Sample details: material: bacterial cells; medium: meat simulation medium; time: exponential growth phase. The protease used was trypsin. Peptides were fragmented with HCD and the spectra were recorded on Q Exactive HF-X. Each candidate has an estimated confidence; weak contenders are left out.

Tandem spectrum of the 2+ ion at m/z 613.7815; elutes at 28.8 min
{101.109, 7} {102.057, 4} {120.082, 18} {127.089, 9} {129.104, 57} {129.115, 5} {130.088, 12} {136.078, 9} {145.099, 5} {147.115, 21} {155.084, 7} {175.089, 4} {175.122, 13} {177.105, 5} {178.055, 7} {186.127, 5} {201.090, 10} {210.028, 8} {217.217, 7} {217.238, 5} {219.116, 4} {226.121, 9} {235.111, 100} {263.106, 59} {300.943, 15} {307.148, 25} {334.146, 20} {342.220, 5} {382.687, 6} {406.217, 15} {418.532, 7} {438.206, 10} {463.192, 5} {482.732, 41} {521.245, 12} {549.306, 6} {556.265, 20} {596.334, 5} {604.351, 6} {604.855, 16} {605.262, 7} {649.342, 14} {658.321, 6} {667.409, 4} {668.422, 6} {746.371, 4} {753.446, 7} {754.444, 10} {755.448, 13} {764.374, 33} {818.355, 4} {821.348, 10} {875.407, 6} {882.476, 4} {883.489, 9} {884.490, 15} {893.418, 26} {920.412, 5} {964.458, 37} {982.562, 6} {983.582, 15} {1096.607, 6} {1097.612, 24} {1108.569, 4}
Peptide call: DFAEDKDVC(cam)K
Confidence: 0.99
PTMs: carbamidomethylation on C9 | Molecular formula: C51H79N13O20S | Theoretical neutral mass: 1225.5285 Da | Precursor error: +16.2 ppm | Peptide ends: one end was not made by the enzyme | Order taken from the database: none
Marked peaks:
- imm. K, 101.109
- imm. E, 102.057
- imm. F, 120.082
- y1-H2O, 129.104
- y1-NH3, 130.088
- y1, 147.115
- AE internal, 201.090
- FA internal, 219.116
- a2, 235.111
- b2, 263.106
- y2, 307.148
- b3, 334.146
- y6(2+), 382.687
- y3, 406.217
- y7-H2O(2+), 438.206
- b4, 463.192
- y8(2+), 482.732
- y4, 521.245
- y9(2+), 556.265
- precursor-NH3(2+), 605.262
- y5, 649.342
- y6, 764.374
- b7, 821.348
- y7-H2O, 875.407
- y7, 893.418
- b8, 920.412
- y8, 964.458